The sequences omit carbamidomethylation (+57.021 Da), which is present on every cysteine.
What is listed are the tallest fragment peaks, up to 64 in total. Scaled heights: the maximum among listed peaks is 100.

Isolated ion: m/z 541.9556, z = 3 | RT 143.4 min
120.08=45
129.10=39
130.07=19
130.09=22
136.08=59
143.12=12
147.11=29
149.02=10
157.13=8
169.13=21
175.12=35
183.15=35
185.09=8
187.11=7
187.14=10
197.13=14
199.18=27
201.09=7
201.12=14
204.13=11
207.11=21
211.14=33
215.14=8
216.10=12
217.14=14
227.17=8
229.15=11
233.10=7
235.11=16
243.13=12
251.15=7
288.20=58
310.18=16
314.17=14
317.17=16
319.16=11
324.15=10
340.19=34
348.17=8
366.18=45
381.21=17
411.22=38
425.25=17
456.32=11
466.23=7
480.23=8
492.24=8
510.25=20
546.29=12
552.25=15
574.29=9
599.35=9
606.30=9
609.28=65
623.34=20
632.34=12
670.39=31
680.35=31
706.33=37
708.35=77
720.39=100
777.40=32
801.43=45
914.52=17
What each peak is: 147.11 y1 +K | 310.18 y2 +Y | 381.21 y3 +A | 510.25 y4 +E | 623.34 y5 +L | 720.39 y6 +P | 366.18 b3 +DLH | 552.25 b4 +W | 609.28 b5 +G | 708.35 b6 +V | 129.10 y1-H2O | 130.09 y1-NH3 | 492.24 y4-H2O | 348.17 b3-H2O | 201.12 a2 | 680.35 a6 | 314.17 LEA internal | 340.19 PLE internal | 411.22 PLEA internal | 574.29 PLEAY internal | 136.08 Y immonium
Suggested sequence: DLHWGVPVPLEAYK
Confidence: very strong
Precursor mass error: -0.4 ppm | Bonds covered: 10 of 13 | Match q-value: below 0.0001

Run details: The sample under study is from Schistosoma mansoni. Recorded for this sample: material: male posterior third (back end); time: adult, 45 days after mouse infection; sex: male. Protease used: trypsin.